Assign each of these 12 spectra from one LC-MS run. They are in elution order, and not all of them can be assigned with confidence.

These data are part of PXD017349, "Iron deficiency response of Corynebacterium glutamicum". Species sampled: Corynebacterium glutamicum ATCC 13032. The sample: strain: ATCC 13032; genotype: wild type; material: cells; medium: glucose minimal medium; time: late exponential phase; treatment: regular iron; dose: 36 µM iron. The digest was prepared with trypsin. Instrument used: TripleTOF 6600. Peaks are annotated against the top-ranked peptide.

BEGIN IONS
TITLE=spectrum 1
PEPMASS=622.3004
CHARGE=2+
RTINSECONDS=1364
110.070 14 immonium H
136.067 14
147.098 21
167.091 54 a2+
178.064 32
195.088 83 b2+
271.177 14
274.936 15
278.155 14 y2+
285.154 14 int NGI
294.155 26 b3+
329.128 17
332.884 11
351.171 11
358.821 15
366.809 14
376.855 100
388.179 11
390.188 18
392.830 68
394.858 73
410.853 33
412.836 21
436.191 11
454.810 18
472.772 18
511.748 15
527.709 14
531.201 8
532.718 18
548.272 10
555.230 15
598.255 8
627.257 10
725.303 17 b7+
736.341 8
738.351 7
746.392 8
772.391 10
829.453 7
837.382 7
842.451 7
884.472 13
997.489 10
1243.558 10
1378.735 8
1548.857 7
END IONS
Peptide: GHVMENGIQMK [90%]
Modified residues: none
Measured neutral mass: 1242.586 Da
Order not fixed by the main ion series: G1-H2, M4-G7, I8-Q9, M10-K11

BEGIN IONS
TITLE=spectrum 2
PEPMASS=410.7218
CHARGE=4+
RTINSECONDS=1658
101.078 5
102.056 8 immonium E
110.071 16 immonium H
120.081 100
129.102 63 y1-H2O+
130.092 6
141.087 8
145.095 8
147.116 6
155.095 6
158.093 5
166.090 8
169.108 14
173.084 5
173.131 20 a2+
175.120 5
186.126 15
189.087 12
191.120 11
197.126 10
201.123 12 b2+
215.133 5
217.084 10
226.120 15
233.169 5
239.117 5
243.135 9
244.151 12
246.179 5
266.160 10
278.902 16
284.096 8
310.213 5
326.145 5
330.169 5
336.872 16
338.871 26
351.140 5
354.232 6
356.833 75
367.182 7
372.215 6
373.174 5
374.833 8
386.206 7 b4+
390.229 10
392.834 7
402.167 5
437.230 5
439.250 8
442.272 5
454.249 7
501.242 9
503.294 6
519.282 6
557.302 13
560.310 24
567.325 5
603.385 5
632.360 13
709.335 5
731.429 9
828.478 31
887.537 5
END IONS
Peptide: VTGQDLSELSTHKPK [60%]
Measured neutral mass: 1638.858 Da

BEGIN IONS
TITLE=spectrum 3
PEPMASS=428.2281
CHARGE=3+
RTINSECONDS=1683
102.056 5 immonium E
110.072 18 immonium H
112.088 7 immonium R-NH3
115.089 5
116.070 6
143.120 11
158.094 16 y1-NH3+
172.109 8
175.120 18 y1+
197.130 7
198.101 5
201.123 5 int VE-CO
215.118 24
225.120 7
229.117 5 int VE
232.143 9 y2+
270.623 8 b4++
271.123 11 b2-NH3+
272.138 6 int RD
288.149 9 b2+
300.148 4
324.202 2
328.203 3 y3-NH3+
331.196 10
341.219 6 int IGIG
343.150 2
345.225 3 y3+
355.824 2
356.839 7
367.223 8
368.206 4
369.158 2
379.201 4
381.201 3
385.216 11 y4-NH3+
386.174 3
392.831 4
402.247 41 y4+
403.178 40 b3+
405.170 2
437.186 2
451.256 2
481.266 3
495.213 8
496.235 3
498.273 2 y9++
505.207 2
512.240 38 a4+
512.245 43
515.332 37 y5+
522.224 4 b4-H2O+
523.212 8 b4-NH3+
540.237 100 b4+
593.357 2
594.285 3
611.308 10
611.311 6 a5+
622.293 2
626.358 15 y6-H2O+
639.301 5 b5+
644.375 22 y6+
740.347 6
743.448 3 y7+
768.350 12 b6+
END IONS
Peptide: MRDHVEIGIGR [99%]
Modified residues: none
Measured neutral mass: 1281.662 Da
Order not fixed by the main ion series: M1-R2

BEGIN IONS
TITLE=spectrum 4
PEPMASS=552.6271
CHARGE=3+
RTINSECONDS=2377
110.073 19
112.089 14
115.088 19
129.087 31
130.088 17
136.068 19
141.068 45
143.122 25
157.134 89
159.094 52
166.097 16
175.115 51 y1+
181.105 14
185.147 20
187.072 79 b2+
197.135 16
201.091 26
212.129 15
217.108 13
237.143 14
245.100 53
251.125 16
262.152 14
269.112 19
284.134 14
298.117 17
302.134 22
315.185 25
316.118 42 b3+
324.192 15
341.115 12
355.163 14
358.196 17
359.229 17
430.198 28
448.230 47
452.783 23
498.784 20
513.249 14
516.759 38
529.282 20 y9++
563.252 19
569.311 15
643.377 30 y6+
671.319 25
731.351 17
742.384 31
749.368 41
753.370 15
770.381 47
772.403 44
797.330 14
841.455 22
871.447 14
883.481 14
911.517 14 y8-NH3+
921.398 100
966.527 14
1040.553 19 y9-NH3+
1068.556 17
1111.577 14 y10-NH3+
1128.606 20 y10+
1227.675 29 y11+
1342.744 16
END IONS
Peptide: ADEIVAERENAVLAR [90%]
Modified residues: none
Measured neutral mass: 1654.859 Da
Order not fixed by the main ion series: A1-D2, E7-E9, N10-A14

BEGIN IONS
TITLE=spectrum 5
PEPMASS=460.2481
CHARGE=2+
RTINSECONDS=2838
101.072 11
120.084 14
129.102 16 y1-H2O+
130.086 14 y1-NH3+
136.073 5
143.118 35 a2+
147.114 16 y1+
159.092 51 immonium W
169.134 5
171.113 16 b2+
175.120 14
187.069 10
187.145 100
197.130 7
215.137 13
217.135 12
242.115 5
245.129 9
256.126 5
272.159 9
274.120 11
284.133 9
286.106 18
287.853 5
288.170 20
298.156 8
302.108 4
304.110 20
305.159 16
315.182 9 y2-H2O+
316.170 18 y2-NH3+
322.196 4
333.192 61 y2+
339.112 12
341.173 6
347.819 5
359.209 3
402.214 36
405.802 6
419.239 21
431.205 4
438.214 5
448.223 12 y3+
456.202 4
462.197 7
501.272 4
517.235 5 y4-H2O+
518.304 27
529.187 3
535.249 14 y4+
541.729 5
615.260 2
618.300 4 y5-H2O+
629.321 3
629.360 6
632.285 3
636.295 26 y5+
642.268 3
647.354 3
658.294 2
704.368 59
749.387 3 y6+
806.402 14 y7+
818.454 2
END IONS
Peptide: LGITSDWK [99%]
Modified residues: none
Measured neutral mass: 918.482 Da
Order not fixed by the main ion series: none
Another precursor seems to contribute: TLGEVPFR (2+), giving 175.120 y1+; 215.137 b2+; 272.159 b3+; 419.239 y3+; 647.354 y5+; 704.368 y6+

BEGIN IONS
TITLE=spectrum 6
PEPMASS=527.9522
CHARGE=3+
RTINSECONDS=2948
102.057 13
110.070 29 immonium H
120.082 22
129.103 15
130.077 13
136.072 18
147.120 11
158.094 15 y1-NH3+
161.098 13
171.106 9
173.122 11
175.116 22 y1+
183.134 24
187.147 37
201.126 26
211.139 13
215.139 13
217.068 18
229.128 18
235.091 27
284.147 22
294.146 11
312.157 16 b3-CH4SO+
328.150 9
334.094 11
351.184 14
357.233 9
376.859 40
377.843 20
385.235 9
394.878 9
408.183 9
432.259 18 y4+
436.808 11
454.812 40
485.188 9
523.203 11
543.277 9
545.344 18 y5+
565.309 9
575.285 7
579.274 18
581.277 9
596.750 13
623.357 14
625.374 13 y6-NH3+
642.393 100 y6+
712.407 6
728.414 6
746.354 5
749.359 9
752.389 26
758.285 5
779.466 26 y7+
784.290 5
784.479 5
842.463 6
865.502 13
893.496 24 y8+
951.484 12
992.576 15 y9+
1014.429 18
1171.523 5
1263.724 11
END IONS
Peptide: M(+15.99)DITIVNHPLVASR [99%]
Modified residues: oxidation on M1
Measured neutral mass: 1580.835 Da
Order not fixed by the main ion series: M1-I5, V11-S13

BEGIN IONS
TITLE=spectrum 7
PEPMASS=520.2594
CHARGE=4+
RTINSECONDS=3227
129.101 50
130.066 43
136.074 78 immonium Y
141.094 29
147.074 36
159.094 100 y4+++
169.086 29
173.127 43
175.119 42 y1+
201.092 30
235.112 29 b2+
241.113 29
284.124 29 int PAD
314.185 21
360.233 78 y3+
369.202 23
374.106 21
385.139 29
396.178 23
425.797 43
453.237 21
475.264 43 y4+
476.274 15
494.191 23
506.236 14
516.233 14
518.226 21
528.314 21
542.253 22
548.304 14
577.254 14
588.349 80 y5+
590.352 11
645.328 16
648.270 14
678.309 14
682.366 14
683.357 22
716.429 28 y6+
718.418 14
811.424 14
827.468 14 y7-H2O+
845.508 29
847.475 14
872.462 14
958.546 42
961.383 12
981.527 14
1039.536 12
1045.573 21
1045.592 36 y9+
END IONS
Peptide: YAAPADEEWSIEKLDGKR [90%]
Modified residues: none
Measured neutral mass: 2077.008 Da
Order not fixed by the main ion series: Y1-A2, A3-W9, S10-E12, G16-K17

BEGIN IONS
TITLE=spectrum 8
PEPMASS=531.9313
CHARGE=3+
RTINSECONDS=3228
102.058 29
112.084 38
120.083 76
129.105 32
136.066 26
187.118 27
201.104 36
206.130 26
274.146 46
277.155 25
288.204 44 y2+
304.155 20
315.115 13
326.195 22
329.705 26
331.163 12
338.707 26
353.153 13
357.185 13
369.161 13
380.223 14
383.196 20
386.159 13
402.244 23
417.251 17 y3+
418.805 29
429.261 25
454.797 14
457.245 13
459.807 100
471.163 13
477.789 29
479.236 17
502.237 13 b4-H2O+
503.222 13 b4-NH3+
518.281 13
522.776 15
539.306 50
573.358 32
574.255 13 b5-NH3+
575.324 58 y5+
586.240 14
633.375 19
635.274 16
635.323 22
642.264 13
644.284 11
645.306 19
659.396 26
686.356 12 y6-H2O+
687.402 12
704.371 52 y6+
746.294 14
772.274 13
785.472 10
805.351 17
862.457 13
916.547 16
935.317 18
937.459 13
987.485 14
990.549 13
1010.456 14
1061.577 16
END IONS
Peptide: QYLDAAEVEGTEIR [90%]
Modified residues: none
Measured neutral mass: 1592.772 Da
Order not fixed by the main ion series: Q1-V8, G10-T11, I13-R14

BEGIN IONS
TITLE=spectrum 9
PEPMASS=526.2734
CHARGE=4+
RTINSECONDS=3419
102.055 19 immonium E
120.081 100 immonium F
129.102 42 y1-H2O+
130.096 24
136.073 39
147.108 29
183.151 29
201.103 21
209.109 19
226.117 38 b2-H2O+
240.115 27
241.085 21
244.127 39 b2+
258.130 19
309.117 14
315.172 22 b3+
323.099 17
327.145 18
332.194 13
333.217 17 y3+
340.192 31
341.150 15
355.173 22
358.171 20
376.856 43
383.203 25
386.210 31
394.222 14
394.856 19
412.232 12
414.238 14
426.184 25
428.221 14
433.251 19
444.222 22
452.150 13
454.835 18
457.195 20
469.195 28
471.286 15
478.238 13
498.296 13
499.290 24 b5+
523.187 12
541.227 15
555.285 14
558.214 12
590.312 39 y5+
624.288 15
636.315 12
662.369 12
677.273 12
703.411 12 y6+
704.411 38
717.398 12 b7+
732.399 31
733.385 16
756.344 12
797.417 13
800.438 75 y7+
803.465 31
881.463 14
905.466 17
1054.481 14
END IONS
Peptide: DKAIAFAEENNVPIEQSVK [90%]
Modified residues: none
Measured neutral mass: 2101.064 Da
Order not fixed by the main ion series: D1-K2, I4-A5, F6-A7, E8-V12, E15-Q16, S17-K19

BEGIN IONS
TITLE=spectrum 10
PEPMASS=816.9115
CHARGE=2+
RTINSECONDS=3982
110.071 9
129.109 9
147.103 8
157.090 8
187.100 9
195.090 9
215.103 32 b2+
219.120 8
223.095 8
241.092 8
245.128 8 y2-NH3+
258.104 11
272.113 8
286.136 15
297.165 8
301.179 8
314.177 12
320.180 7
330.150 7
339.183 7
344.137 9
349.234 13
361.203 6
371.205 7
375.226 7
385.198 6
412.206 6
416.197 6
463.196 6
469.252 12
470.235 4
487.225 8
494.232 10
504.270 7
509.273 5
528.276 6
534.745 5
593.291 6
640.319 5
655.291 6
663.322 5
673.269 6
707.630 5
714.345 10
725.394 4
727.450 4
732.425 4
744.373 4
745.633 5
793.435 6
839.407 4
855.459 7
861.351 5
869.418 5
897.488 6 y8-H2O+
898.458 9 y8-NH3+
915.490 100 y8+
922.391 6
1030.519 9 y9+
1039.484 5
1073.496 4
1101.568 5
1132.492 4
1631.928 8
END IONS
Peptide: VDVAFADPSVQELSR [90%]
Modified residues: none
Measured neutral mass: 1631.808 Da
Order not fixed by the main ion series: V1-D2, V3-A6, P8-R15

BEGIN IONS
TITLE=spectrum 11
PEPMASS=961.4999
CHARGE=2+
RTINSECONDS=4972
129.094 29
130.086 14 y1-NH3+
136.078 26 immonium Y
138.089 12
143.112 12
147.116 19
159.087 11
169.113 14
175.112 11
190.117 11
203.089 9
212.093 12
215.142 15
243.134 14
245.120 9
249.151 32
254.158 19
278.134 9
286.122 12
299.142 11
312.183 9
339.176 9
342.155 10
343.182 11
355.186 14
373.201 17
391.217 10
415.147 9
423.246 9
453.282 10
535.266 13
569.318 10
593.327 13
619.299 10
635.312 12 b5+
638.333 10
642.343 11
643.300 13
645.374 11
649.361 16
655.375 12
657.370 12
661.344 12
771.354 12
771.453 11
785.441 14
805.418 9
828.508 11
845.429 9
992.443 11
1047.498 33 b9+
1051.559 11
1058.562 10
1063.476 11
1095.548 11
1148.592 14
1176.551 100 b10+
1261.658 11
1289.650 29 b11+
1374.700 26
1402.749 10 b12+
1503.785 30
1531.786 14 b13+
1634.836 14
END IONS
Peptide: IYSDRPLSDEILEMLK [90%]
Modified residues: none
Measured neutral mass: 1920.985 Da
Order not fixed by the main ion series: I1-R5, P6-D9, M14-K16

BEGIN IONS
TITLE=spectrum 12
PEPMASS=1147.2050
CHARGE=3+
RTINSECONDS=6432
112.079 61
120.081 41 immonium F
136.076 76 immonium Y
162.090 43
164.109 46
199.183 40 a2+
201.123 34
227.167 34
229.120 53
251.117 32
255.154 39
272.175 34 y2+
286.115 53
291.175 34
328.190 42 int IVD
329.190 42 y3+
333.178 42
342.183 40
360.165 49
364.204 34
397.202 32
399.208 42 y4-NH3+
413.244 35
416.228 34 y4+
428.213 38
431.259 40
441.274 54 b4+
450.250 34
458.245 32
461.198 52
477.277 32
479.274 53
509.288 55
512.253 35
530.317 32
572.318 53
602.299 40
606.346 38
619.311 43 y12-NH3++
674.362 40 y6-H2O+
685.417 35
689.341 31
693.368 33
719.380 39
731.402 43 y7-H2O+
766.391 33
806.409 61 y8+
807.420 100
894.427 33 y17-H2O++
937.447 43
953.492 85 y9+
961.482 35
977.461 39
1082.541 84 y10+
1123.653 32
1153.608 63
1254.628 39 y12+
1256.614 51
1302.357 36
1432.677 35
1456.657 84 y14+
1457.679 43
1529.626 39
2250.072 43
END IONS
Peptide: LIVDLMFEGGISNMNYSVSDTAEFGGYLSGPR [90%]
Modified residues: none
Measured neutral mass: 3438.593 Da
Order not fixed by the main ion series: L1-D4, L5-V18, S19-D20, T21-A22, G25-L28, P31-R32